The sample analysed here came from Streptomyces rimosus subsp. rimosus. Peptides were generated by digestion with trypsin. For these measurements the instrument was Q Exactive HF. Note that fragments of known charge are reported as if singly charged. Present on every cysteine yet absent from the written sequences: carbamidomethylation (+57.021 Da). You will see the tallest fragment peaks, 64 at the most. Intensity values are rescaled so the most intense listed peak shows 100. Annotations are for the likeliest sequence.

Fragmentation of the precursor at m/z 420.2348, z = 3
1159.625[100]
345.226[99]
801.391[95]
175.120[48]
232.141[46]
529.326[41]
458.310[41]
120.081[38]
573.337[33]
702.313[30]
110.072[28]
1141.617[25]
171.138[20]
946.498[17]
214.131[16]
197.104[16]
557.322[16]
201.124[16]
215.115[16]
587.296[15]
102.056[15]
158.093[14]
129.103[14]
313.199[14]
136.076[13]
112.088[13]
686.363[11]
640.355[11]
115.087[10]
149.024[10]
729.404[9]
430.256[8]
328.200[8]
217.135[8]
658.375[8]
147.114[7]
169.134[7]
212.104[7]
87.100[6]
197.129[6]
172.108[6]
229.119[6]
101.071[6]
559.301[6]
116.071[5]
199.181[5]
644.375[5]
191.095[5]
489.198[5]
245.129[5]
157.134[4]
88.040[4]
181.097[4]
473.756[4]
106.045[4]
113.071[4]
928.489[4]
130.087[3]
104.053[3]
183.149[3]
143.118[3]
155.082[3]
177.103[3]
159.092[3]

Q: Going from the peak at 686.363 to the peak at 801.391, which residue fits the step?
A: The gap equals 115.028 and corresponds to aspartate (D), which has a residue mass of 115.027.

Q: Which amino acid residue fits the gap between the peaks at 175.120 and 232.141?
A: The peaks are 57.021 apart, matching glycine (G) with residue mass 57.021.

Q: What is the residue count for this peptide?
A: The peptide is 11 residues long.

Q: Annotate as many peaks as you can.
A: 175.120 y1 +R, 232.141 y2 +G, 345.226 y3 +L, 458.310 y4 +I, 573.337 y5 +D, 946.498 y8 +PFE, 473.756 y8++, 1159.625 y10 +GR, 313.199 b3 +VGR, 557.322 b5 +PF, 686.363 b6 +E, 801.391 b7 +D, 158.093 y1-NH3, 214.131 y2-H2O, 215.115 y2-NH3, 328.200 y3-NH3, 928.489 y8-H2O, 1141.617 y10-H2O, 129.103 a2, 529.326 a5, 201.124 DI-CO internal, 217.135 PF-CO internal, 229.119 DI internal, 245.129 PF internal, 489.198 PFED internal, 88.040 immonium D, 102.056 immonium E, 112.088 immonium R-NH3, 120.081 immonium F

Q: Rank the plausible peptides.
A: {"VGRPFEDILGR": 0.99}